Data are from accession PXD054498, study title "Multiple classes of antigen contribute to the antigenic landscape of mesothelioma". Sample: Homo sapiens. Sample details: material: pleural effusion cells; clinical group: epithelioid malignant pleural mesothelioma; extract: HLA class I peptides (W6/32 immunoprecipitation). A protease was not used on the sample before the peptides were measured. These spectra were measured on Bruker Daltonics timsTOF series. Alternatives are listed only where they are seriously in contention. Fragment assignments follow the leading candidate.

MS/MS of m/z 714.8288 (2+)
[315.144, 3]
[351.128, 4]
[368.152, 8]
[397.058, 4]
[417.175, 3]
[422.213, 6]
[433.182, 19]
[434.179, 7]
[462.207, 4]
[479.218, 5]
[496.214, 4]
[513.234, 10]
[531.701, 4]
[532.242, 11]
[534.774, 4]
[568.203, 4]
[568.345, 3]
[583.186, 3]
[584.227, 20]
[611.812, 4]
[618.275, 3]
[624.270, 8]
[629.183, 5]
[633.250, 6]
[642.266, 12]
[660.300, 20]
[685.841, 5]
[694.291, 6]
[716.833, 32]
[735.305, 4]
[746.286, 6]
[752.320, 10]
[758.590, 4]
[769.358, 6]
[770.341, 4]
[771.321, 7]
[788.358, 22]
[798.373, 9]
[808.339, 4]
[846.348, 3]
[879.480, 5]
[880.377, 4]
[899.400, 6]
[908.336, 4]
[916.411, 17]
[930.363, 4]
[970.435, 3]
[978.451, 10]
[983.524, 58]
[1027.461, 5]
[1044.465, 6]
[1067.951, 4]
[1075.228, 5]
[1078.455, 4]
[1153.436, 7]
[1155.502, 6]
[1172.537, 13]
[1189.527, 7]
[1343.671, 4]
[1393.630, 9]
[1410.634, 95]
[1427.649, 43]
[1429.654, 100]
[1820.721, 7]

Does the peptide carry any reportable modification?
Modifications to report: none.

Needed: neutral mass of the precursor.
Applying (m/z − 1.00728) × 2 yields 1427.643 Da.

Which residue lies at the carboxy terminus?
Residue: tyrosine (Y).

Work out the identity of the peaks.
b3-NH3: 368.152
y4: 433.182
y4 iso1: 434.179
b4-NH3: 496.214
b4: 513.234
y5: 532.242
b5-NH3: 624.270
y7: 660.300
b6-NH3: 752.320
b6: 769.358
y8-NH3: 771.321
y8: 788.358
b8-NH3: 880.377
y9-NH3: 899.400
y9: 916.411
b9-H2O: 978.451
y10-NH3: 1027.461
y10: 1044.465
y11-NH3: 1155.502
y11: 1172.537

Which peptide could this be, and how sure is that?
QQQQQQGAVGHGY
Estimated confidence: near certain, 99%
Alternative assignments: none in contention

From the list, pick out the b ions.
b4 and b6.

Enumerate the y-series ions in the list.
y4, y5, y7, y8, y9, y10 and y11.